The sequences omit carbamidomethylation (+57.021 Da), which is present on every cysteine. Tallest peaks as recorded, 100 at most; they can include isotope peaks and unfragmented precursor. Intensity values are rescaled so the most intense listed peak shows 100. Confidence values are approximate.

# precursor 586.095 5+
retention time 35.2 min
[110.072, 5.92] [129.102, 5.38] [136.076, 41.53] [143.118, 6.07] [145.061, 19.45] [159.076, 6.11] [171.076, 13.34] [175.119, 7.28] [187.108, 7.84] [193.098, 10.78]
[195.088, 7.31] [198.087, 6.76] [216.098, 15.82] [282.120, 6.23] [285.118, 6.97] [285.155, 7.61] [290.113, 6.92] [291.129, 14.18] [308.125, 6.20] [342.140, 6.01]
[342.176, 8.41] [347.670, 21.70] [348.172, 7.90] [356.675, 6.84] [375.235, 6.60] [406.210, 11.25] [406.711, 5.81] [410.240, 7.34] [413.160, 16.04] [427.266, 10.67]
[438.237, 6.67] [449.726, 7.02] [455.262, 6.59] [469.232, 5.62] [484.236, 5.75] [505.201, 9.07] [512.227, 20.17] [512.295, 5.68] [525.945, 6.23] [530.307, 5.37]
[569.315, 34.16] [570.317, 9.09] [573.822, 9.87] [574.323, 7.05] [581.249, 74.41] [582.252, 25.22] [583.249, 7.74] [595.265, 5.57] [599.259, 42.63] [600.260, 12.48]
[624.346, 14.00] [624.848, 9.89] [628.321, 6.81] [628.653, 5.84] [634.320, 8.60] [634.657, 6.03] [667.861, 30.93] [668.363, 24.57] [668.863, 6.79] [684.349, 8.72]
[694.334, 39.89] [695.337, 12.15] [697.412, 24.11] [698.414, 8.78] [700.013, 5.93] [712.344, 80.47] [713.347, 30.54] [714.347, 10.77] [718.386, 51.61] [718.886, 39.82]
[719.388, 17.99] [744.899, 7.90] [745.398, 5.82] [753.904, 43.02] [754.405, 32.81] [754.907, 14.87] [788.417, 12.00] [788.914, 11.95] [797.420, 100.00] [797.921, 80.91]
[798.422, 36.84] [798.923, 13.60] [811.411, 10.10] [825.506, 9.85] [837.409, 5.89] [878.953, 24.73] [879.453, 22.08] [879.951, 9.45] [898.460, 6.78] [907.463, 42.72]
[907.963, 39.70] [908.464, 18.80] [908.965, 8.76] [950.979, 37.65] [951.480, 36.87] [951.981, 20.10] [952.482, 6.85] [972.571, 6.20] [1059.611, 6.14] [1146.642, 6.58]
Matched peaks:
175.119 y1 +R
375.235 y3 +SL
512.295 y4 +H
569.315 y5 +G
697.412 y6 +K
825.506 y7 +K
972.571 y8 +F
1059.611 y9 +S
530.307 y9(2+)
1146.642 y10 +S
573.822 y10(2+)
624.346 y11(2+) +T
667.861 y12(2+) +S
718.386 y13(2+) +T
753.904 y14(2+) +A
797.420 y15(2+) +S
878.953 y16(2+) +Y
907.463 y17(2+) +G
950.979 y18(2+) +S
634.320 y18(3+)
195.088 b2 +HG
282.120 b3 +S
413.160 b4 +M
512.227 b5 +V
599.259 b6 +S
712.344 b7 +L
356.675 b7(2+)
811.411 b8 +V
406.210 b8(2+)
449.726 b9(2+) +S
744.899 y14-H2O(2+)
788.417 y15-H2O(2+)
581.249 b6-H2O
291.129 b6-H2O(2+)
694.334 b7-H2O
347.670 b7-H2O(2+)
469.232 b10-H2O(2+)
484.236 a5
684.349 a7
145.061 int(GS)
159.076 int(AS)
187.108 int(VS)
198.087 int(SGA-H2O)
216.098 int(SGA)
290.113 int(SGY-H2O)
308.125 int(SGY)
110.072 imm H
136.076 imm Y
348.172 b7-H2O(2+) M+1
406.711 b8(2+) M+1
570.317 y5 M+1
574.323 y10(2+) M+1
582.252 b6-H2O M+1
600.260 b6 M+1
624.848 y11(2+) M+1
634.657 y18(3+) M+1
668.363 y12(2+) M+1
668.863 y12(2+) M+2
695.337 b7-H2O M+1
698.414 y6 M+1
713.347 b7 M+1
714.347 b7 M+2
718.886 y13(2+) M+1
719.388 y13(2+) M+2
745.398 y14-H2O(2+) M+1
754.405 y14(2+) M+1
754.907 y14(2+) M+2
788.914 y15-H2O(2+) M+1
797.921 y15(2+) M+1
798.422 y15(2+) M+2
798.923 y15(2+) M+3
879.453 y16(2+) M+1
879.951 y16(2+) M+2
907.963 y17(2+) M+1
908.464 y17(2+) M+2
908.965 y17(2+) M+3
951.480 y18(2+) M+1
951.981 y18(2+) M+2
952.482 y18(2+) M+3
Sequence: HGSMVSLVSGASGYSATSTSSFKKGHSLR - near certain
Elemental formula: C124H200N38O42S; Intensity explained: 91%; Bonds covered: 25 of 28; Source protein: Ceramide transfer protein (CERT1, Q9Y5P4); Residues: 130-158; Measured neutral mass: 2925.439 Da

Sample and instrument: Organism(s): Homo sapiens. The digesting enzyme was trypsin. The peptide ions were fragmented by HCD.